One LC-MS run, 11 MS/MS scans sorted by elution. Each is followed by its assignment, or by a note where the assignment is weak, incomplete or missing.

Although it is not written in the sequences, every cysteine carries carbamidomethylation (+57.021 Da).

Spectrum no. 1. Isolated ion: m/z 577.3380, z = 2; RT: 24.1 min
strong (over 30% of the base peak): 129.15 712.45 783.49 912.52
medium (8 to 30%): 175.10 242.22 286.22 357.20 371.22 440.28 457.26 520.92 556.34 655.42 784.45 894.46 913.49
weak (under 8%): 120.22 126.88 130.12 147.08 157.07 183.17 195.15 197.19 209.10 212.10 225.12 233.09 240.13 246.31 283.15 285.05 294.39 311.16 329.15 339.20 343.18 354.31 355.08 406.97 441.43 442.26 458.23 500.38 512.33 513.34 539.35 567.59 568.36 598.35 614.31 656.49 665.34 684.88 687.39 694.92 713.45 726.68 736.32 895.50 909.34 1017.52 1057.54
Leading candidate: LKEAGVVPNAR [0.99]
Monoisotopic mass: 1152.6615 Da | Share of listed intensity explained: 63%
Labelled peaks: y_1-H2O at 157.07; y_1 at 175.10; b_2-NH3 at 225.12; b_2 at 242.22; y_2 at 246.31; b_3-NH3 at 354.31; y_7++ at 357.20; b_3 at 371.22; y_4-NH3 at 440.28; y_4-NH3 isotope at 441.43; b_4 at 442.26; y_4 at 457.26; y_4 isotope at 458.23; y_10++ at 520.92; y_5-NH3 at 539.35; y_5 at 556.34; b_6 at 598.35; y_6 at 655.42; y_6 isotope at 656.49; y_7 at 712.45; y_7 isotope at 713.45; y_8 at 783.49; y_8 isotope at 784.45; y_9-H2O at 894.46; y_9 at 912.52; y_9 isotope at 913.49

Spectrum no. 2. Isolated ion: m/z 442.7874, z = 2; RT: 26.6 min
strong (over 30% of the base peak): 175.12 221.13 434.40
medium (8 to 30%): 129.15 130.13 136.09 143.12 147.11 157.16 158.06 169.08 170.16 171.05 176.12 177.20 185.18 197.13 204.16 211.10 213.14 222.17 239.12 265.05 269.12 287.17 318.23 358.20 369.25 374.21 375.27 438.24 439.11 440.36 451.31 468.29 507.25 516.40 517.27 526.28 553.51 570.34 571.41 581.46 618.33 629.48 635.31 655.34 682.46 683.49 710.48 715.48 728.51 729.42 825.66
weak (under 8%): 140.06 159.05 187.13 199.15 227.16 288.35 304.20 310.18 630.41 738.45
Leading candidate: RVLVIER [0.65] / RVLVLER [0.30]
The I/L forms fit the peaks equally well.
Labelled peaks, assuming the first: a_1 at 129.15; y_1-H2O at 157.16; y_1 at 175.12; b_2-NH3 at 239.12; y_2-NH3 at 287.17; y_2 at 304.20; b_3 at 369.25; b_4-NH3 at 451.31; b_4 at 468.29; y_4 at 516.40; b_5 at 581.46; y_5 at 629.48; y_5 isotope at 630.41; b_6 at 710.48; y_6 at 728.51; y_6 isotope at 729.42

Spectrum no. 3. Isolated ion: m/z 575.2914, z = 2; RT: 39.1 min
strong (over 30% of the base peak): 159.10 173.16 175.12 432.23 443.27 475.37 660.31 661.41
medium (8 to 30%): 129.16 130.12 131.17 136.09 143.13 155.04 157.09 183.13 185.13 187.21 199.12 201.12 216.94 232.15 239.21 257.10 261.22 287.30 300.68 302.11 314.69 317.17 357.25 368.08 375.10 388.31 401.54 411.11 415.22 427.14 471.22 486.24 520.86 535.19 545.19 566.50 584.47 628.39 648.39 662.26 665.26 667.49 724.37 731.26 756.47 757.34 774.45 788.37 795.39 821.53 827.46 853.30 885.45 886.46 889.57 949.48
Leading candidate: SIPGM(ox)LM(ox)AAAR [0.99]
Monoisotopic mass: 1148.5682 Da | Share of listed intensity explained: 28%
Labelled peaks: y_1-H2O at 157.09; a_2 at 173.16; y_1 at 175.12; b_2-H2O at 183.13; b_2 at 201.12; y_3 at 317.17; y_4 at 388.31; y_9++ at 475.37; y_5 at 535.19; p-H2O++ at 566.50; y_6 at 648.39; y_7 at 795.39; y_9 at 949.48

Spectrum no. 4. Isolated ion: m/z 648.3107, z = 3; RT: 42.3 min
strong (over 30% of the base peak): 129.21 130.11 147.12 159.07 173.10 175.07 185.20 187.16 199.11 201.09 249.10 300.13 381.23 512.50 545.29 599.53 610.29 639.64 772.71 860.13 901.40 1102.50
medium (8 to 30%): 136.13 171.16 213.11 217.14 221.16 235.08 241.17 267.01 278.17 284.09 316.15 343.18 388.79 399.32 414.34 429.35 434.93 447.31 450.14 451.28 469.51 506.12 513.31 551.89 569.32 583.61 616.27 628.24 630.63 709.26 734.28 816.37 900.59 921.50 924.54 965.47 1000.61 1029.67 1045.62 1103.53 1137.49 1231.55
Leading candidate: AEIGELVEGSGGGSSTMPHK [0.90]
Monoisotopic mass: 1941.9102 Da | Share of listed intensity explained: 24%
Labelled peaks: y_1 at 147.12; a_2 at 173.10; b_2 at 201.09; y_2 at 284.09; a_4 or y_11-H2O+++ at 343.18; y_3 at 381.23; y_9++ at 451.28; y_12++ at 551.89; y_13++ at 616.27; y_9 at 901.40; y_11 at 1045.62; y_12 at 1102.50; y_12 isotope at 1103.53; y_13 at 1231.55

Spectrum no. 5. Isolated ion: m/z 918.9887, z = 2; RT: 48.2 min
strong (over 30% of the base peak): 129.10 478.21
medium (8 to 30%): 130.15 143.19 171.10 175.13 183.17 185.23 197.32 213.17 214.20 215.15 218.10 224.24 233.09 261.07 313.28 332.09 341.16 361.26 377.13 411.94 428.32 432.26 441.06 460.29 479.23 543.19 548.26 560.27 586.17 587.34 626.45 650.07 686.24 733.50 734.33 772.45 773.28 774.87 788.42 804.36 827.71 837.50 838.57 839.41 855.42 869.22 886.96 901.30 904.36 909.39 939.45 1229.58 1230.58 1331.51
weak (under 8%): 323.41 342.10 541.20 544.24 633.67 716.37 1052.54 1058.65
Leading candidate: AVEGDTLVLSHESAPLAK [0.90]
Monoisotopic mass: 1835.9629 Da | Share of listed intensity explained: 19%
Labelled peaks: y_1-H2O at 129.10; a_2 at 143.19; b_2 at 171.10; y_2 at 218.10; y_3-H2O at 313.28; y_4 at 428.32; y_6 at 586.17; b_12++ at 626.45; b_7 at 686.24; y_9 at 939.45; y_10 at 1052.54

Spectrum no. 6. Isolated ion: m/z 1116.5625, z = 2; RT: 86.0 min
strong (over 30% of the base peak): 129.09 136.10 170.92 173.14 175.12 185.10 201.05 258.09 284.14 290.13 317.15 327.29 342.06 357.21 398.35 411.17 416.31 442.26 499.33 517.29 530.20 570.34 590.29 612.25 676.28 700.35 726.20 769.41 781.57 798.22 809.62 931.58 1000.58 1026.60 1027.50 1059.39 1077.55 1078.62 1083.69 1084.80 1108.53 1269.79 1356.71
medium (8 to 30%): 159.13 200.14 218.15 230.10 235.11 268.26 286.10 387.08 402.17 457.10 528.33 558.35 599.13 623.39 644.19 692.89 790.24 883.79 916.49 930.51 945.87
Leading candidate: MASSGIEVTSGVLSDEVAGGPLR [0.90]
Monoisotopic mass: 2231.1104 Da | Share of listed intensity explained: 20%
Labelled peaks: y_1 or a_2 at 175.12; b_2-H2O at 185.10; b_3 at 290.13; y_4 at 442.26; y_5 at 499.33; y_6 at 570.34; b_7 at 676.28; y_10 at 1000.58; y_13 at 1269.79; y_14 at 1356.71

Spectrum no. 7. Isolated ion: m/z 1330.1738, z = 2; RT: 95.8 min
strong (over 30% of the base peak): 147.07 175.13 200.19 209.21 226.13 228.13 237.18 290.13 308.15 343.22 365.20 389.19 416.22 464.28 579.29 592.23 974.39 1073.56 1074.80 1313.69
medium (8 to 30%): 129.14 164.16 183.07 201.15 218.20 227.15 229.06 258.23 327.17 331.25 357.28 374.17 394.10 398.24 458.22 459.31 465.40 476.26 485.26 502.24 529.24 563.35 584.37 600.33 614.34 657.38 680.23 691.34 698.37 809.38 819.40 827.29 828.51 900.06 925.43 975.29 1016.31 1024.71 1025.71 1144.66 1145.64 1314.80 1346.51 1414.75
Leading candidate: HVAGVDTFFVATTPQYSFVSSSLAK [0.99]
Monoisotopic mass: 2658.3330 Da | Share of listed intensity explained: 48%
Labelled peaks: y_1-H2O at 129.14; y_1 at 147.07; y_2-H2O at 200.19; a_2 at 209.21; y_2 at 218.20; b_2 at 237.18; b_3-H2O at 290.13; b_3 at 308.15; y_3 at 331.25; b_4 at 365.20; b_5 at 464.28; b_6 at 579.29; y_6 at 592.23; y_12++ at 657.38; b_7 at 680.23; y_7 at 691.34; b_8-H2O at 809.38; b_8 at 827.29; y_9 at 925.43; b_9 at 974.39; b_9 isotope at 975.29; b_10 at 1073.56; b_11 at 1144.66; b_11 isotope at 1145.64; y_12 at 1313.69; y_12 isotope at 1314.80; y_13 at 1414.75

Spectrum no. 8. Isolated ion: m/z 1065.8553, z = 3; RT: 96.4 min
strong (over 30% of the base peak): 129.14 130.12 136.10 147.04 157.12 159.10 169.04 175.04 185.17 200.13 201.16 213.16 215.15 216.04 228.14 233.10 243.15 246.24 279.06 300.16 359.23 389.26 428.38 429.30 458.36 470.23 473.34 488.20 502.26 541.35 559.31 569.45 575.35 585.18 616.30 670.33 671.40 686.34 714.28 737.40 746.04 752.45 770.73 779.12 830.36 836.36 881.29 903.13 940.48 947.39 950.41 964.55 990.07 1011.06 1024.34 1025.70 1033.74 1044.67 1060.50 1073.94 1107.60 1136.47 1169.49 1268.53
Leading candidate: ELMAGLHTDPDSVLNTTFDEGHDELVLVK [0.90]
Monoisotopic mass: 3194.5442 Da | Share of listed intensity explained: 18%
Labelled peaks: y_1-H2O at 129.14; y_1 at 147.04; a_2 at 215.15; y_2-H2O at 228.14; b_2 at 243.15; y_2 at 246.24; y_3 at 359.23; y_4 at 458.36; b_5 at 502.26; b_7 at 752.45

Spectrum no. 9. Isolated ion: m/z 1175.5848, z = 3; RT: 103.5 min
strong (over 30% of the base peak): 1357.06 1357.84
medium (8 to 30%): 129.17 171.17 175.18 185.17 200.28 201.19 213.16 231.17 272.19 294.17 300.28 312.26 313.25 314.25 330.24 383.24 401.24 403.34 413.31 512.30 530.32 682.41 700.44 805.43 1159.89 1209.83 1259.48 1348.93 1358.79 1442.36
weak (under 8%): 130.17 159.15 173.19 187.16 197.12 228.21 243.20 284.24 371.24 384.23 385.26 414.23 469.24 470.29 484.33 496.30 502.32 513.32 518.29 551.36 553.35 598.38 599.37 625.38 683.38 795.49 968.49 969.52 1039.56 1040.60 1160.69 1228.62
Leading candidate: ETVAELGLPVVVRPSFTMGGLGSGMAYSAEDVER [0.90]
Monoisotopic mass: 3523.7327 Da | Share of listed intensity explained: 46%
Labelled peaks: y_1 at 175.18; b_4++ at 201.19; b_2-H2O at 213.16; b_2 at 231.17; b_3-H2O at 312.26; b_3 at 330.24; b_4-H2O at 383.24; b_4-H2O isotope at 384.23; y_3-H2O at 385.26; b_4 at 401.24; y_3 at 403.34; a_5 at 502.32; b_5-H2O at 512.30; y_4 at 518.29; b_5 at 530.32; b_6-H2O at 625.38; b_7-H2O or b_13++ at 682.41; b_7 at 700.44; b_8-H2O at 795.49; y_7 at 805.43; y_8 at 968.49; y_9 at 1039.56; y_22++ at 1159.89; y_26++ at 1357.06

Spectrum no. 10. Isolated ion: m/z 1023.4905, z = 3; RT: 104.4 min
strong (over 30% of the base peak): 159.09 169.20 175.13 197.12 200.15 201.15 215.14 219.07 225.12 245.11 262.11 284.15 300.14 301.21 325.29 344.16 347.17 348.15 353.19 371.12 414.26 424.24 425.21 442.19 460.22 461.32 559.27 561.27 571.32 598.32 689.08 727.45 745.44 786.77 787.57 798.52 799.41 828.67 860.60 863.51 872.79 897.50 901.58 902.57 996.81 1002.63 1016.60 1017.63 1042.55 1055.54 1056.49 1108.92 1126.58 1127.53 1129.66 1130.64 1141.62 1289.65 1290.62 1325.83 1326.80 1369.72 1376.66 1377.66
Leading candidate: ELGAAFAEFGGWLM(ox)PVSYAGTVAEHNATR [0.99]
Monoisotopic mass: 3067.4498 Da | Share of listed intensity explained: 40%
Labelled peaks: W immonium at 159.09; y_1 at 175.13; a_2 at 215.14; b_2-H2O at 225.12; b_3 at 300.14; y_3 at 347.17; b_4 at 371.12; b_5-H2O at 424.24; b_5 at 442.19; y_4 at 461.32; b_6-H2O at 571.32; y_5 at 598.32; y_6 at 727.45; y_15++ at 786.77; y_7 at 798.52; y_16++ at 860.60; y_8 at 897.50; y_10 at 1055.54; y_10 isotope at 1056.49; y_11 at 1126.58; y_11 isotope at 1127.53; y_12 at 1289.65; y_12 isotope at 1290.62; y_13 at 1376.66; y_13 isotope at 1377.66

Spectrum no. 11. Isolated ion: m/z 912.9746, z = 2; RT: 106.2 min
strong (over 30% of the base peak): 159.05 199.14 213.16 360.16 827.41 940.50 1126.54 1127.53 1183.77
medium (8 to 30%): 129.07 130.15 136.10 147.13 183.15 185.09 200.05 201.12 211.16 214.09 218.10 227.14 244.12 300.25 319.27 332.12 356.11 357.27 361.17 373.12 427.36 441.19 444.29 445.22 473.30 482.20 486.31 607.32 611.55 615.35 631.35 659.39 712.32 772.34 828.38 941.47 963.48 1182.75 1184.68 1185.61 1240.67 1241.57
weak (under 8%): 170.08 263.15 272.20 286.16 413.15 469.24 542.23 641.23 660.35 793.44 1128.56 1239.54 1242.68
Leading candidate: LIPDFLWIDTEYTAK [0.99]
Monoisotopic mass: 1823.9346 Da | Share of listed intensity explained: 34%
Labelled peaks: y_1-H2O at 129.07; y_1-NH3 at 130.15; Y immonium at 136.10; y_1 at 147.13; W immonium at 159.05; a_2 at 199.14; y_2 at 218.10; b_2 at 227.14; y_3 at 319.27; y_4 at 482.20; y_6 at 712.32; y_7 at 827.41; y_7 isotope at 828.38; y_8 at 940.50; y_8 isotope at 941.47; y_9 at 1126.54; y_9 isotope at 1127.53; y_10 at 1239.54

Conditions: The sample comes from Mycolicibacterium smegmatis. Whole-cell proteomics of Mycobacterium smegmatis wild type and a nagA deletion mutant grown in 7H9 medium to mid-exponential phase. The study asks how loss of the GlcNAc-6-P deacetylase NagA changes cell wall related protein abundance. Sample conditions: material: whole cells; medium: Middlebrook 7H9; time: mid-exponential phase (OD600 0.8); genotype: nagA deletion mutant. The sample was digested using trypsin. Mass spectrometer used: Orbitrap Fusion. Fragments were measured at unit resolution, so match them within 0.5 m/z.